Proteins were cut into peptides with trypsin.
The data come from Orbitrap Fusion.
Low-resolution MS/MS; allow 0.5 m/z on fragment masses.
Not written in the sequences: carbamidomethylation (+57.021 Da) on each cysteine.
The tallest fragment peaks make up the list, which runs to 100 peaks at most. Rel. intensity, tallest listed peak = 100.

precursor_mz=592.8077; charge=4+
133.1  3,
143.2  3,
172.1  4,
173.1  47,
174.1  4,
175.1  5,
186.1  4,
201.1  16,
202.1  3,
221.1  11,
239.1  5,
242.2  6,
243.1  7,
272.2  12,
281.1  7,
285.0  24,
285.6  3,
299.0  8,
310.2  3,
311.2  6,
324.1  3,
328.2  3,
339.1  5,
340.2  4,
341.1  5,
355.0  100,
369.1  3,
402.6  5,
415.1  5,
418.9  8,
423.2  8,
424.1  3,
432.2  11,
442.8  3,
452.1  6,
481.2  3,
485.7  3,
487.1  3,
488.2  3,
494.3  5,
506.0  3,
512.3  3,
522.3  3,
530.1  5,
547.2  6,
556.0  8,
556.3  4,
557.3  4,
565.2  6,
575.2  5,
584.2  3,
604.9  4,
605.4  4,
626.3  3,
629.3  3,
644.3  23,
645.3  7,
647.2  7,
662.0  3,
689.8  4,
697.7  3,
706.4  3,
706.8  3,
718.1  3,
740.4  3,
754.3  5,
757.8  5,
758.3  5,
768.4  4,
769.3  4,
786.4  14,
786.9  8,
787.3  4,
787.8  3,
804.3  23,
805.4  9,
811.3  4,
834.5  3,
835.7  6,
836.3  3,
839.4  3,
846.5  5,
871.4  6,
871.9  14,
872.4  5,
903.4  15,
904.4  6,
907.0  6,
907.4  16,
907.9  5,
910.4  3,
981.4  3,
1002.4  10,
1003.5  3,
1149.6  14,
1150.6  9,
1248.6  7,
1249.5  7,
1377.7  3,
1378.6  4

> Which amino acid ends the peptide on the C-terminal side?
Arginine, symbol R.

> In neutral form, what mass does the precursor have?
Using (m/z − 1.00728) × 4, the mass is 2367.202 Da.

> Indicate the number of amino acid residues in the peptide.
Its length is 22 residues.

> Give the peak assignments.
{"175.1": "y1", "432.2": "y3", "547.2": "y4", "644.3": "y5", "804.3": "y6", "903.4": "y7", "1002.4": "y8", "1149.6": "y9", "1248.6": "y10", "1377.7": "y11", "757.8": "y12^2", "786.4": "y13^2", "871.9": "y15^2", "907.4": "y16^2", "201.1": "b2", "272.2": "b3", "556.3": "b6", "173.1": "a2", "645.3": "y5+i", "805.4": "y6+i", "904.4": "y7+i", "1003.5": "y8+i", "1150.6": "y9+i"}

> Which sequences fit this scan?
SLANGLAAVGHEVFVVCPDKER
ID confidence: confident, 99%

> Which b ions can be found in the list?
b2, b3 and b6.

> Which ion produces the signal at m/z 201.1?
Ion b2 is the peak at m/z 201.1: the first 2 residues (SL), charge 1+.

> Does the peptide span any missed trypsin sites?
1, located after K20.

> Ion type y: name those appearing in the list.
y1, y3, y4, y5, y6, y7, y8, y9, y10, y11, y12, y13, y15 and y16.